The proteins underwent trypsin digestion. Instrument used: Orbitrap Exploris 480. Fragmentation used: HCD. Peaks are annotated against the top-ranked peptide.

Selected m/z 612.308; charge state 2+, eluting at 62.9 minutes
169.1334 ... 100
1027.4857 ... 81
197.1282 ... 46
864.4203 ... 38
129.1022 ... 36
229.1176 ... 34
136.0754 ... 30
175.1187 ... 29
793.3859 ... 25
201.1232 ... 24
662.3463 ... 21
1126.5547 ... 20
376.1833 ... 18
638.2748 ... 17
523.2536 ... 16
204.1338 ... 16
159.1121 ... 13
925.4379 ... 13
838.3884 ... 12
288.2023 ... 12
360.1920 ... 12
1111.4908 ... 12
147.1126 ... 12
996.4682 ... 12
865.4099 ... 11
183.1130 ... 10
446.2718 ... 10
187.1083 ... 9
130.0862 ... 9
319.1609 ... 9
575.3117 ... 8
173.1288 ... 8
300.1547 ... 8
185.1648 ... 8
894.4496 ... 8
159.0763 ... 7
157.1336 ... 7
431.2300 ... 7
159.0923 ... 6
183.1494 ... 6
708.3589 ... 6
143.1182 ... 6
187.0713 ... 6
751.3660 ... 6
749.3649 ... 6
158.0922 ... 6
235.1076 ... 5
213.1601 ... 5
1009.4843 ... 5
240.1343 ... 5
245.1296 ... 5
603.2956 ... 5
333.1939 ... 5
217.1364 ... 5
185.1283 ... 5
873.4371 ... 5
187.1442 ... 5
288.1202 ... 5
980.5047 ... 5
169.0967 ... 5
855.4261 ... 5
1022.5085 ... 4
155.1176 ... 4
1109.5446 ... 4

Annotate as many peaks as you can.
imm(Y) at 136.0754 | int. AL-28 at 157.1336 | y1-17 at 158.0922 | a2 at 169.1334 | int. LS-28 at 173.1288 | y1 at 175.1187 | int. LS-18 at 183.1130 | int. AL at 185.1283 | b2 at 197.1282 | int. LS at 201.1232 | int. YA at 235.1076 | int. SEA at 288.1202 | b3 at 360.1920 | b4 at 431.2300 | y4 at 446.2718 | y5 at 575.3117 | y6 at 662.3463 | y7 at 793.3859 | y8 at 864.4203 | y9-18 at 1009.4843 | y9 at 1027.4857 | y10 at 1126.5547

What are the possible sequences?
PVYAMSEALSR, 99%

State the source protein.
Peptidase M20 dimerisation domain-containing protein (Rmet_3665, Q1LH39), residues 257 to 267.

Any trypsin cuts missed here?
Zero missed sites.

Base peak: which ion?
The identity of the m/z 169.1334 peak is a2: the first 2 residues (PV), charge 1+, minus CO.

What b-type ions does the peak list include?
b2, b3 and b4.